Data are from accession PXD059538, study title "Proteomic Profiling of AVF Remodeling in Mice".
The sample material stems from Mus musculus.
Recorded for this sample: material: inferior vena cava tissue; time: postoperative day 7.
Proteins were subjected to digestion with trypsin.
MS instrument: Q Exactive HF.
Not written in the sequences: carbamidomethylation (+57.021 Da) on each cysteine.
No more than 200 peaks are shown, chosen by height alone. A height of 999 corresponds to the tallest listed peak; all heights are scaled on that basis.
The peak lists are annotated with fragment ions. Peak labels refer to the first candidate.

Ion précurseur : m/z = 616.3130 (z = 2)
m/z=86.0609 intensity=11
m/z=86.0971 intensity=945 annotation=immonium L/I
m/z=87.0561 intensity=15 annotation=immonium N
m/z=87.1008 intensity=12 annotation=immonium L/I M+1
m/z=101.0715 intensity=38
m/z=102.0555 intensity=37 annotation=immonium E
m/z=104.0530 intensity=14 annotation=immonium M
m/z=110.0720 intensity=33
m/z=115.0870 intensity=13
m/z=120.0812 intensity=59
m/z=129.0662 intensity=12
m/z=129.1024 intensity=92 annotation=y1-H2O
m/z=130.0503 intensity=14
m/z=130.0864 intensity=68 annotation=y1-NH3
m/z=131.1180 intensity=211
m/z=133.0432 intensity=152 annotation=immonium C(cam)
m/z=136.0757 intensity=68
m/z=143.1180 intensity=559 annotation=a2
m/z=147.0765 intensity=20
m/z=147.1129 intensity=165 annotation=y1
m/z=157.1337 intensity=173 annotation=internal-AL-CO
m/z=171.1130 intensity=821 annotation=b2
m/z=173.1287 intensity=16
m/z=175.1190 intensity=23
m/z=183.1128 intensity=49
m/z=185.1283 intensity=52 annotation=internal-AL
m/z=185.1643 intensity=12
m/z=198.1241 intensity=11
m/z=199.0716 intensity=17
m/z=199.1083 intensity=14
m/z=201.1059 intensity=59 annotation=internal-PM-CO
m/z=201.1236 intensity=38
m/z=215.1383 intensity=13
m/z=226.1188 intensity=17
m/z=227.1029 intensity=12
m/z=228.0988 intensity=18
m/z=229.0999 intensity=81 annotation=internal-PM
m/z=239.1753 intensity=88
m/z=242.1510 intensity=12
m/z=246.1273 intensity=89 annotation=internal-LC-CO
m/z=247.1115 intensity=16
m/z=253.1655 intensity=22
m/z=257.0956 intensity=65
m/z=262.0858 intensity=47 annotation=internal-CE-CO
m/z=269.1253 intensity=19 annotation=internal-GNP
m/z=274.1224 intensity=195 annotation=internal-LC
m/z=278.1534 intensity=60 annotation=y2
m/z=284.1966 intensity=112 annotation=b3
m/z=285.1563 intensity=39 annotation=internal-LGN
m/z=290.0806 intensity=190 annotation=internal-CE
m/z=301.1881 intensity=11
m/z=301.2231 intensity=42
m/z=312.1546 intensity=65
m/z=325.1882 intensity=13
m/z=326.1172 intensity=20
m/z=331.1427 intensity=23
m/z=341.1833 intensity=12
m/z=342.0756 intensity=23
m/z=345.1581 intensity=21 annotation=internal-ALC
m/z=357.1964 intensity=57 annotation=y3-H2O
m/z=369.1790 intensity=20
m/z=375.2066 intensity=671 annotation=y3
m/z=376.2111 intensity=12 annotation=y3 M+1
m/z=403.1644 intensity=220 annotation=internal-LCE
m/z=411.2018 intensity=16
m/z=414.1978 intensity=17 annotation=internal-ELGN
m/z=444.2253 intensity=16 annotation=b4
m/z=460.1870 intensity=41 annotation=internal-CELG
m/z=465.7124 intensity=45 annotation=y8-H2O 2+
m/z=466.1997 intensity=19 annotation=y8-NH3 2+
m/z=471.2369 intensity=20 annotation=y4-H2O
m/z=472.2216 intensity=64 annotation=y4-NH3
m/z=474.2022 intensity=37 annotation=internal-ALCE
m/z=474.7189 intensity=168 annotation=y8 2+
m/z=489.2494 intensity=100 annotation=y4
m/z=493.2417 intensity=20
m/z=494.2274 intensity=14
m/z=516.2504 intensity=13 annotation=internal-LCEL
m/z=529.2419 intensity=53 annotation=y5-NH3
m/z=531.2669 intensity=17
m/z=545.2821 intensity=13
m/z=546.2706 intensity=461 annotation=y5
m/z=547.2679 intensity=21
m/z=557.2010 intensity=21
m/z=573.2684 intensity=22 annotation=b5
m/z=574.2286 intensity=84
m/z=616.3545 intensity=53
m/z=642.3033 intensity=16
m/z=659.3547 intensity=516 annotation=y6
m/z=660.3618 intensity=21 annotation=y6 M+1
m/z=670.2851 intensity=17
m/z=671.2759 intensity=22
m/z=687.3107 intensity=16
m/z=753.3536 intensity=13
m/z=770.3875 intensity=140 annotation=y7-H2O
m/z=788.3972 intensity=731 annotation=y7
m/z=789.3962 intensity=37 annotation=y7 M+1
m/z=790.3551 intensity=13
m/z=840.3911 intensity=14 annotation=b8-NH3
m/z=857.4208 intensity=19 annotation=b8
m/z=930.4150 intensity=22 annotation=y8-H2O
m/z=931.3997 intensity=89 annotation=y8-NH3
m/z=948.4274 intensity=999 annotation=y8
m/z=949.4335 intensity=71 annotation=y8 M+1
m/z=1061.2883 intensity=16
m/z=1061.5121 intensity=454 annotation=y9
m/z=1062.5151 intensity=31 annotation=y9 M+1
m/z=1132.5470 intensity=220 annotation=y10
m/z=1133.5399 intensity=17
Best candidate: VALCELGNPMK
Chance of being right: 99%
Modified residues: only the fixed ones; Molecular formula: C52H90N14O16S2; Calculated monoisotopic mass: 1230.6101 Da; Precursor mass error: +1.1 ppm; Share of listed intensity explained: 86%; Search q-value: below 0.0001; Neutral mass: 1230.611 Da